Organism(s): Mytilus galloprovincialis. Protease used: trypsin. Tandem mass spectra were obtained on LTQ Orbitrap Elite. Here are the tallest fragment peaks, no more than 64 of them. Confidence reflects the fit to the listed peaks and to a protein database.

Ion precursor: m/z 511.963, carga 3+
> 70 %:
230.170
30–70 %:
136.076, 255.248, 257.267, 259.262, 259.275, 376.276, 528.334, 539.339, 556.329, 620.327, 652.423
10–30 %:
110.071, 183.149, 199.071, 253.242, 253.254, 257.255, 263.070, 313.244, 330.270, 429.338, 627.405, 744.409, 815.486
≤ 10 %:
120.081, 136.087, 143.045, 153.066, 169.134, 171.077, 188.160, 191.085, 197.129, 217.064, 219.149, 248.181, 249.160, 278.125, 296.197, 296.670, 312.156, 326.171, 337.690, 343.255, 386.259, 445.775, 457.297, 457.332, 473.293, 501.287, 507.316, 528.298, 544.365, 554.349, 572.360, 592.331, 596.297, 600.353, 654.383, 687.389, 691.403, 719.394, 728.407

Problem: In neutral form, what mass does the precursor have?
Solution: That works out to 1532.867 Da: (m/z − 1.00728) × 3.

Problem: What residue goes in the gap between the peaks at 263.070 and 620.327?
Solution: The step is 357.257; lysine (K) with a TMT 6/10/11-plex tag has residue mass 357.258 and matches it.

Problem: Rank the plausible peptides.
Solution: M(+15.99)DK(+229.16)VYLYK(+229.16) (prob. 0.99)

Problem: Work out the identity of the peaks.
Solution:
m/z 230.170: whole tag
m/z 539.339: y2
m/z 136.076: immonium Y
m/z 376.276: y1
m/z 620.327: b3
m/z 652.423: y3
m/z 556.329: b3-CH4SO
m/z 263.070: b2
m/z 815.486: y4
m/z 199.071: b2-CH4SO
m/z 691.403: a4
m/z 719.394: b4
m/z 572.360: internal DK(+229.16)V
m/z 592.331: a3